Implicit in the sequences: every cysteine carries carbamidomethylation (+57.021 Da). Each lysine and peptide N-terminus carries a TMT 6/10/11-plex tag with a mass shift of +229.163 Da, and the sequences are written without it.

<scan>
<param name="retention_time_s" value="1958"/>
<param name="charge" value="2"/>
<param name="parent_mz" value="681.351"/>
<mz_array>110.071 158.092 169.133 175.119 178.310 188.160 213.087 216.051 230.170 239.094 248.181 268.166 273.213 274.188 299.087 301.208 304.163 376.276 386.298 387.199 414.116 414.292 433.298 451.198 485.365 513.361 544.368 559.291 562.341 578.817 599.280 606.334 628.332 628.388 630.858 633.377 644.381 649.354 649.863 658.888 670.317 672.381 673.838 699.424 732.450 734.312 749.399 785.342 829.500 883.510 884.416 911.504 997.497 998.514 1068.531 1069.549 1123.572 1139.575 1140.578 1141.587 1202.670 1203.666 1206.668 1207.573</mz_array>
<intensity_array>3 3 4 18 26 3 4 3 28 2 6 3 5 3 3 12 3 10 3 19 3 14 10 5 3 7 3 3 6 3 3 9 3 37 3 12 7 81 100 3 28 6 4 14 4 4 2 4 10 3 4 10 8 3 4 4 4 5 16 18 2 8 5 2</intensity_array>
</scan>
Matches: {"ALVDAPDM[Oxidation]ER": "confident"}
PTMs: oxidation on M8
Elemental formula: C54[13C]4H97N14[15N]O20S
Theoretical neutral mass: 1360.6860 Da
Matched intensity: 49%
Cleavages seen: 8 of 9
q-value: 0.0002
Order taken from the database: P6-D7
What each peak is: 649.354 is precursor-CH4SO++; 628.388 is b(4); 230.170 is whole tag; 670.317 is y(6)-CH4SO; 387.199 is y(3)-CH4SO; 175.119 is y(1); 699.424 is b(5); 414.292 is b(2); 301.208 is b(1); 911.504 is b(7); 997.497 is y(9)-CH4SO; 513.361 is b(3); 273.213 is a(1); 451.198 is y(3); 734.312 is y(6); 884.416 is y(8)-CH4SO; 785.342 is y(7)-CH4SO; 158.092 is y(1)-NH3; 485.365 is a(3); 599.280 is y(5)-CH4SO; 304.163 is y(2); 386.298 is a(2); 883.510 is a(7)

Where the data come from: The sample was prepared from Arabidopsis thaliana. Sample conditions: strain: Col-4; material: seedlings; genotype: wild type; medium: half-strength Murashige and Skoog, 1% sucrose, agar; fraction: 5. The enzyme used for digestion was trypsin. Run on Orbitrap Fusion Lumos, fragmented with HCD.